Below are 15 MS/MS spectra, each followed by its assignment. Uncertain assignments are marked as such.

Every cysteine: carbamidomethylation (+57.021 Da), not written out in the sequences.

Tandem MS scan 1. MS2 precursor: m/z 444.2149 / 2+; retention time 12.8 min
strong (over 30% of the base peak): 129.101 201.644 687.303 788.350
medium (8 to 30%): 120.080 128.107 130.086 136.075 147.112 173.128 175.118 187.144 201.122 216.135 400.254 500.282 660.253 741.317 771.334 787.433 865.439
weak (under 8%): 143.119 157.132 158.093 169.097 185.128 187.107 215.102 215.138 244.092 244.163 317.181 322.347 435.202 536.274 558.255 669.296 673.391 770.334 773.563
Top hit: unknown
Neutral mass: 886.415 Da

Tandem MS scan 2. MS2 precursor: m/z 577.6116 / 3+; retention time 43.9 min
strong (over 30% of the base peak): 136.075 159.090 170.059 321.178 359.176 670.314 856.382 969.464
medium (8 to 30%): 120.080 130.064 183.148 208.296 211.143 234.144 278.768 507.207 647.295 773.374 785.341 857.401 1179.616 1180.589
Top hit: WNNHPILADYWSSK [very strong]
Chemical formula: C81H111N21O22
Theoretical neutral mass: 1729.8213 Da
Source protein: FErroChelatase-Like (fecl-1, G5EBW5)
Residues: 206-219
Neutral mass: 1729.813 Da
Order not fixed by the main ion series: W1-H4, P5-I6, Y10-W11, S13-K14
Explained peaks:
Y immonium: 136.075
W immonium: 159.090
internal PI-CO: 183.148
internal PI: 211.143
y2: 234.144
y3: 321.178
y5: 670.314
y6: 785.341
y7: 856.382
y8: 969.464
y10: 1179.616

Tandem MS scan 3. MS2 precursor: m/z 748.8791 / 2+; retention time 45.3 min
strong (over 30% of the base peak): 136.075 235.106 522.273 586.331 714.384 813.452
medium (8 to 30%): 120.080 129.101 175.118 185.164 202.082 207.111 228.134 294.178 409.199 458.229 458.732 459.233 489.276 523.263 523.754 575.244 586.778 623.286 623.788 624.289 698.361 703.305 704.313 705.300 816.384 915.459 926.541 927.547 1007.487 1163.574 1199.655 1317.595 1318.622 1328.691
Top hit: YAVGVEQVEPMFK [moderate]
Neutral mass: 1495.744 Da
Explained peaks:
F immonium: 120.080
y1-H2O: 129.101
Y immonium: 136.075
a2: 207.111
internal AVG: 228.134
b2: 235.106
y2: 294.178
y4: 522.273
y8: 1007.487
y10: 1163.574

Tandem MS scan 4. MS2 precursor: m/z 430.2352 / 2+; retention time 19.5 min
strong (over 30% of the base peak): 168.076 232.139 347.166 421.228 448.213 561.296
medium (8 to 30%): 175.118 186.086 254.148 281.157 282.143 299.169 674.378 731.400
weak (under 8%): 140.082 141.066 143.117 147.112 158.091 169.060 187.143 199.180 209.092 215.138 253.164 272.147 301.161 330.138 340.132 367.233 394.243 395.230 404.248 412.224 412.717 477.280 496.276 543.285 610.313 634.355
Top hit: QGLSVEAR [moderate]
Neutral mass: 858.456 Da
Explained peaks:
a2: 158.091
b2-H2O: 168.076
b2-NH3: 169.060
y1: 175.118
b2: 186.086
y5-H2O++: 272.147
b3-H2O: 281.157
b3-NH3: 282.143
b3: 299.169
prec-H2O++: 421.228
y5-H2O: 543.285
y5: 561.296
y6: 674.378
y7: 731.400

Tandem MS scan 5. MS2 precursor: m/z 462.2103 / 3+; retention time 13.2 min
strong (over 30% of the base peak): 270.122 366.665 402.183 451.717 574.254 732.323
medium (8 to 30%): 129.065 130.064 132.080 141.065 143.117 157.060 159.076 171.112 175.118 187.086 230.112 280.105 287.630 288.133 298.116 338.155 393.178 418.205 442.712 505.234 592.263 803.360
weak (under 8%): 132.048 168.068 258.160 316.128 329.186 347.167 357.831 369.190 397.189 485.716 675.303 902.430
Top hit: none found
Neutral mass: 1383.609 Da

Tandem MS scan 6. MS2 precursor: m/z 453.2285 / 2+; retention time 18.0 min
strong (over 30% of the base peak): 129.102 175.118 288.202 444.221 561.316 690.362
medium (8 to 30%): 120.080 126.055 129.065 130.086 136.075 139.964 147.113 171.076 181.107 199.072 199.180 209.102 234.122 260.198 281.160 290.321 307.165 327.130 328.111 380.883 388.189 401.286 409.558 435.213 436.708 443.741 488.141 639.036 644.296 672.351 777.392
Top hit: QSECIIR [very strong]
Chemical formula: C36H64N12O13S
Theoretical neutral mass: 904.4437 Da
Source protein: Kinesin-like protein klp-19 (klp-19, O45935)
Residues: 401-407
Neutral mass: 904.442 Da
Order not fixed by the main ion series: none
Explained peaks:
y1: 175.118
b2-NH3: 199.072
y4++: 281.160
y2: 288.202
b3-H2O: 327.130
b3-NH3: 328.111
y3: 401.286
prec-H2O++: 444.221
b4-NH3: 488.141
y4: 561.316
y5-H2O: 672.351
y5: 690.362
y6: 777.392

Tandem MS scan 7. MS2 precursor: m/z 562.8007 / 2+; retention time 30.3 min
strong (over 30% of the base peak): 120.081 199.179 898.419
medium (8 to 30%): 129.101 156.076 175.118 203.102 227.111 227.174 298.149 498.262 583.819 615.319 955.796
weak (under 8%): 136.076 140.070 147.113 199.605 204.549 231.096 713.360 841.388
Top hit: no confident match
Neutral mass: 1123.587 Da

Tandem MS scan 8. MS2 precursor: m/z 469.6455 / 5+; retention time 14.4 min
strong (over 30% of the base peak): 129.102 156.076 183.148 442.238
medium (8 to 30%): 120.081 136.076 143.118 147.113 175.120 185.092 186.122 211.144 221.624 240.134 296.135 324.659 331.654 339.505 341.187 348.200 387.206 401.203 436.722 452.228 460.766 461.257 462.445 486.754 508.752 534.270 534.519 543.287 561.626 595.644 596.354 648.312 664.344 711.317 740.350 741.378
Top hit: unidentified
Neutral mass: 2343.191 Da

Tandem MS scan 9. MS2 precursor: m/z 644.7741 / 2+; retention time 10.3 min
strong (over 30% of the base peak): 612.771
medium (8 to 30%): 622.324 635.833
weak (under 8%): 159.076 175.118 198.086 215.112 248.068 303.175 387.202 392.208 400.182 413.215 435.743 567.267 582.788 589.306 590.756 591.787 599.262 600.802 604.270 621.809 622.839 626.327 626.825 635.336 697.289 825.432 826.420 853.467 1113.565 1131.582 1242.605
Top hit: not identified
Neutral mass: 1287.534 Da

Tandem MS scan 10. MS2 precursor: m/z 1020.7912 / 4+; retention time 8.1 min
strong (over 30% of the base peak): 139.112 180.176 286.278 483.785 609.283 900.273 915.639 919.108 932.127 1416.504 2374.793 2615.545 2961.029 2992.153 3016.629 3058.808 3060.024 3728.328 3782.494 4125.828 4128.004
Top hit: none found
Neutral mass: 4079.136 Da

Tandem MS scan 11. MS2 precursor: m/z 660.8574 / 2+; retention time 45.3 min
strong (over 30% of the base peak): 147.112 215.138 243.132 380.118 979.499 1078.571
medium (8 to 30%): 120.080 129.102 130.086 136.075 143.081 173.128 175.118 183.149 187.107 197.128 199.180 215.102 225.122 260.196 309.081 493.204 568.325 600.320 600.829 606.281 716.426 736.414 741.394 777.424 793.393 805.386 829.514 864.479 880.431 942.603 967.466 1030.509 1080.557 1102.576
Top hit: EIVDQSEFLLK [very strong]
Chemical formula: C60H97N13O20
Theoretical neutral mass: 1319.6973 Da
Source protein: JmjC domain-containing protein 5 (jmjd-5, Q17765)
Residues: 233-243
Neutral mass: 1319.700 Da
Order not fixed by the main ion series: E1-I2, S6-L9
Explained peaks:
F immonium: 120.080
y1-H2O: 129.102
y1-NH3: 130.086
y1: 147.112
internal VD-CO: 187.107
internal VD: 215.102
a2: 215.138
b2-H2O: 225.122
b2: 243.132
y2: 260.196
y6: 736.414
y7: 864.479
y8: 979.499
y9: 1078.571

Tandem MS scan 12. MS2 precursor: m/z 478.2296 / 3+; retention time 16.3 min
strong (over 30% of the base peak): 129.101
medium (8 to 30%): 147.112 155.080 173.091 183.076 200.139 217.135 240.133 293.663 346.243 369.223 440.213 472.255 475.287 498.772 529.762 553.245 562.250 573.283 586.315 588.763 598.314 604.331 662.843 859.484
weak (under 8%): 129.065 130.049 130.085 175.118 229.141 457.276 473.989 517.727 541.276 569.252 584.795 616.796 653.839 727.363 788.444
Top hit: EASSDDAM(ox)LKPPR [strong]
Chemical formula: C58H97N17O23S
Theoretical neutral mass: 1431.6664 Da
Source protein: Protein let-418 (let-418, G5EBZ4)
Residues: 393-405
Neutral mass: 1431.667 Da
Order not fixed by the main ion series: E1-A2, D6-K10
Explained peaks:
a2: 173.091
y1: 175.118
b2-H2O: 183.076
y3: 369.223
y8++: 472.255
y9++: 529.762
y10++: 573.283
y11++: 616.796

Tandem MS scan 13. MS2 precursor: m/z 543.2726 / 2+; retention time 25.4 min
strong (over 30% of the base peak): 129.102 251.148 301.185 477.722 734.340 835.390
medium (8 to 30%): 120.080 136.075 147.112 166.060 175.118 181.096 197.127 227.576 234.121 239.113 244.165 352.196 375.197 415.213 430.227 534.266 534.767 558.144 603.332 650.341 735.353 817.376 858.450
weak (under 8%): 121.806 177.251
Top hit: IHTPFDAER [moderate]
Neutral mass: 1084.531 Da
Explained peaks:
F immonium: 120.080
y1: 175.118
internal HT: 239.113
b2: 251.148
b3: 352.196
y3: 375.197
y8-H2O++: 477.722
prec-H2O++: 534.266
prec-H2O++ M+1: 534.767
y6: 734.340
y7-H2O: 817.376
y7: 835.390

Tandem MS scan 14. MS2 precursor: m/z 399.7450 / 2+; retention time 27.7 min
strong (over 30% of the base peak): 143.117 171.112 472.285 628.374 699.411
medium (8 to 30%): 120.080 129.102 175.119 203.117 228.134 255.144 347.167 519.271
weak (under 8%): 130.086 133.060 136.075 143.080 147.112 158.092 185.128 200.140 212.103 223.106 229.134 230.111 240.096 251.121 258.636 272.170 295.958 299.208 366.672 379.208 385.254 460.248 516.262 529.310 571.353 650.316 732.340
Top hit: VQVLSPR [moderate]
Neutral mass: 797.475 Da
Explained peaks:
y1-NH3: 158.092
y1: 175.119
a2: 200.140
b2: 228.134
y2-NH3: 255.144
y2: 272.170
a3: 299.208
y4: 472.285
y5: 571.353
y6: 699.411

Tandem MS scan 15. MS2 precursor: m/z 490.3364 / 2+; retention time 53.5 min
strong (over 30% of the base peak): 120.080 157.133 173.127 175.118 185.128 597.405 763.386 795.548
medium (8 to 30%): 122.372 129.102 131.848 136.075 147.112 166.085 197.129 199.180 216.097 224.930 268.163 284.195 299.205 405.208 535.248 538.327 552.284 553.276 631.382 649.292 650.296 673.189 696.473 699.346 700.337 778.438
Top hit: AIVVPVLLR [moderate]
Neutral mass: 978.658 Da
Explained peaks:
a2: 157.133
y1: 175.118
b2: 185.128
b3: 284.195
y5++: 299.205
y5: 597.405
y6: 696.473
y7: 795.548

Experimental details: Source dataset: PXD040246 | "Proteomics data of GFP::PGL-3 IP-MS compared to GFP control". The biological source of the sample is Caenorhabditis elegans. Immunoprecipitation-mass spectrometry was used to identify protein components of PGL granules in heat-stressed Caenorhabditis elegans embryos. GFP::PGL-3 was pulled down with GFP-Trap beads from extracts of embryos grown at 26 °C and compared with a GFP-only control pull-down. Sample details: material: embryos; treatment: heat stress (26 °C); extract: GFP-Trap immunoprecipitation. The peptides result from digestion with trypsin. Measured on Orbitrap Exploris 480 (HCD).